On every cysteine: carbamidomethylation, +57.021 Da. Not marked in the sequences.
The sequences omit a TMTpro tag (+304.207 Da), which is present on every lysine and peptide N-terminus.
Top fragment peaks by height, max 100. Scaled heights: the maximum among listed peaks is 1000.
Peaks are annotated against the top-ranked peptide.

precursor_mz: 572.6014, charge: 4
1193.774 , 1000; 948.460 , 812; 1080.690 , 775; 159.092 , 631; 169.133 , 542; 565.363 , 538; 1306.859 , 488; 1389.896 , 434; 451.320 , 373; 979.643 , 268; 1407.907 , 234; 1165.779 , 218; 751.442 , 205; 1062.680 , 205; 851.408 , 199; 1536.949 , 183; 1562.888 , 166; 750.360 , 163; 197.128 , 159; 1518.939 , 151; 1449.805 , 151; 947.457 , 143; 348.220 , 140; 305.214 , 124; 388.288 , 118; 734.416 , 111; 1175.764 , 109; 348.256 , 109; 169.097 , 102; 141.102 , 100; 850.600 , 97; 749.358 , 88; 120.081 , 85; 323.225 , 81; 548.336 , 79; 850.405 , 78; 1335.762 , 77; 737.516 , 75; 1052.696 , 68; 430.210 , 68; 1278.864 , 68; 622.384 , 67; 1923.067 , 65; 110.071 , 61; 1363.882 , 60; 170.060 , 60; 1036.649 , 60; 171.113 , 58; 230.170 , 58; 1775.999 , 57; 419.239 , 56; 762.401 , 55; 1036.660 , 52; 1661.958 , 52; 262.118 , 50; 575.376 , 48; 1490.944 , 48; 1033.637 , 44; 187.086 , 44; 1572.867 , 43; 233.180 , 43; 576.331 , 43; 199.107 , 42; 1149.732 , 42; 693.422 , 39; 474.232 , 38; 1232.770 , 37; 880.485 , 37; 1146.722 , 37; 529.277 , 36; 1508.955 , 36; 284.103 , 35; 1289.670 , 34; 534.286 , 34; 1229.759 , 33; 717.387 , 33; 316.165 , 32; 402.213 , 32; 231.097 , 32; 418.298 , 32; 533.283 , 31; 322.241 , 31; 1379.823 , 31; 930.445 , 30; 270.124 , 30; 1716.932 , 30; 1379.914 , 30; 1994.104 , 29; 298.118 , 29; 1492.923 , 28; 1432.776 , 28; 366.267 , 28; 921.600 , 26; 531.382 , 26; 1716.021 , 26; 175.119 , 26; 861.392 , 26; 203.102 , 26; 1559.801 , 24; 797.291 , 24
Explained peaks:
451.320 → y1
565.363 → y2
751.442 → y3
880.485 → y4
737.516 → b1
850.600 → b2
979.643 → b3
1080.690 → b4
1193.774 → b5
1306.859 → b6
1407.907 → b7
1536.949 → b8
548.336 → y2-NH3
734.416 → y3-NH3
1062.680 → b4-H2O
1175.764 → b5-H2O
1389.896 → b7-H2O
1518.939 → b8-H2O
1052.696 → a4
1165.779 → a5
1278.864 → a6
1379.914 → a7
1508.955 → a8
203.102 → internal ET-CO
231.097 → internal ET
159.092 → imm(W)
305.214 → tag ion
Candidates:
- KIETLLTEWNK, probability 99%
Modified residues: only the fixed ones
Elemental formula: C87[13C]21H178N18[15N]6O28
Precursor mass error: -0.2 ppm
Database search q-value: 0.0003
Order taken from the database: none

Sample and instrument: Taxonomy: Rattus norvegicus. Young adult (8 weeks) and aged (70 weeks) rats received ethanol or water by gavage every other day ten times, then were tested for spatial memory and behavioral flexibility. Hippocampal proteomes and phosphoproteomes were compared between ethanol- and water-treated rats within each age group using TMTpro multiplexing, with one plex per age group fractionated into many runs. Sample conditions: material: hippocampus; time: aged (70 weeks old at start); tmt mix: ethanol gavage and water gavage rats; fraction: 18. Digestion: trypsin. Instrument: Q Exactive HF.